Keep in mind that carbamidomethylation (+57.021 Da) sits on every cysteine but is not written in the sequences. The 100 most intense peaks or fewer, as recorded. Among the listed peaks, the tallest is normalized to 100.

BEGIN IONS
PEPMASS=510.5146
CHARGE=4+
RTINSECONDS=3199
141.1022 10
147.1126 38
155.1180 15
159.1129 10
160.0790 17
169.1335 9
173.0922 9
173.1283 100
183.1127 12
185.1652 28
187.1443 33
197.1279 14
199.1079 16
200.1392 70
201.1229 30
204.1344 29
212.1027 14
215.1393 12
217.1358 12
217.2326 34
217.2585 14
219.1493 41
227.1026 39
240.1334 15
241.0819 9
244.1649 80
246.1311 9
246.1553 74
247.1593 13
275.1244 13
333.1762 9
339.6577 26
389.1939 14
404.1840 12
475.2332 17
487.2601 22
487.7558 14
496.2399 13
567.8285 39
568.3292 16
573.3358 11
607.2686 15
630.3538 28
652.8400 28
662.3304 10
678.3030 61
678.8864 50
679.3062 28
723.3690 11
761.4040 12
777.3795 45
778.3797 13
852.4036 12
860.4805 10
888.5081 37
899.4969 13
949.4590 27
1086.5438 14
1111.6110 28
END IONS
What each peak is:
147.1126 y1 +K
204.1344 y2 +G
333.1762 y3 +E
496.2399 y4 +Y
723.3690 y6 +VQ
852.4036 y7 +E
949.4590 y8 +P
475.2332 y8^2+
275.1244 b2 +HH
678.3030 b6
339.6577 b6^2+
777.3795 b7 +V
389.1939 b7^2+
607.2686 y5-17
404.1840 b3-18
679.3062 b6 isotope
778.3797 b7 isotope
Peptide: HHFAGQVITVPEVQYEGK
Estimated confidence: 0.99
Modifications: none; Formula: C93H139N25O27; Monoisotopic mass: 2038.0272 Da; Matched intensity: 26%; From protein: Riboflavin biosynthesis protein (IGS65_002560, A0AAX1K3T6); Position in protein: 142-159; Organism: Streptococcus mutans

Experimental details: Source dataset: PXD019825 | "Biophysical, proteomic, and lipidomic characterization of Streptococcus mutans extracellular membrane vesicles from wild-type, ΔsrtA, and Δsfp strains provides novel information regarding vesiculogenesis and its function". Sample source (organism): Streptococcus mutans serotype C. Peptides were generated by digestion with trypsin. The mass spectrometer used for acquisition was Q Exactive HF.